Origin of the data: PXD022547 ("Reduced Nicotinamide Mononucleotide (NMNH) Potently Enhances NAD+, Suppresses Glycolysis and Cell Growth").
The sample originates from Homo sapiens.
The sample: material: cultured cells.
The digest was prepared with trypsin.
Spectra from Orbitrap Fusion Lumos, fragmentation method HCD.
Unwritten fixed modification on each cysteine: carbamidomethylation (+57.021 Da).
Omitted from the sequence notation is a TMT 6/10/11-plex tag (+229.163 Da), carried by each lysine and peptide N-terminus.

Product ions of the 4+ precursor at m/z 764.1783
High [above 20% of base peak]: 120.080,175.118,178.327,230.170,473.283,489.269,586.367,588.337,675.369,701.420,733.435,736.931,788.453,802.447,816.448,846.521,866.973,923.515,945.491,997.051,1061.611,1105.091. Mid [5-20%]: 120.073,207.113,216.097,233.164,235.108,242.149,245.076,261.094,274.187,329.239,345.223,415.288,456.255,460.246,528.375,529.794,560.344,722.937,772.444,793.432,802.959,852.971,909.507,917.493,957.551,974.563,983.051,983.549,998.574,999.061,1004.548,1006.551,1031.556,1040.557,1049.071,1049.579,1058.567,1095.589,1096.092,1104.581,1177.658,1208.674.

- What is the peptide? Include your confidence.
  VCVIDEIGKMELFSQLFIQAVR
Estimated probability: 0.99
Competing matches: -

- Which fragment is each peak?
  m/z 733.435: y6
m/z 866.973: b11²⁺
m/z 945.491: b6
m/z 120.080: Imm-F
m/z 816.448: b5
m/z 588.337: b3
m/z 923.515: b12²⁺
m/z 586.367: y5
m/z 846.521: y7
m/z 736.931: b9²⁺
m/z 473.283: y4
m/z 675.369: internal GKME
m/z 175.118: y1
m/z 230.170: cleaved tag
m/z 489.269: b2
m/z 1061.611: y9
m/z 701.420: b4
m/z 802.447: b10²⁺
m/z 788.453: a5
m/z 997.051: b13²⁺
m/z 1208.674: y10
m/z 1031.556: b14-H2O²⁺
m/z 917.493: a6
m/z 329.239: b1
m/z 345.223: y3
m/z 1040.557: b14²⁺
m/z 415.288: internal GK
m/z 998.574: y15²⁺
m/z 1096.092: b15-H2O²⁺ 13C
m/z 456.255: y4-NH3
m/z 245.076: internal DE
m/z 957.551: y8-NH3
m/z 1058.567: b7
m/z 560.344: a3
m/z 274.187: y2
m/z 216.097: internal SQ
m/z 1095.589: b15-H2O²⁺
m/z 242.149: internal QL
m/z 207.113: internal FS-CO
m/z 235.108: internal FS

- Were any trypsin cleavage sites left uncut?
  1: after K9.

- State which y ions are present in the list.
  y1, y2, y3, y4, y5, y6, y7, y9, y10 and y15.

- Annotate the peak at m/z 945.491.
  The ion b6 gives the peak at m/z 945.491; it corresponds to the first 6 residues (VCVIDE), charge 1+.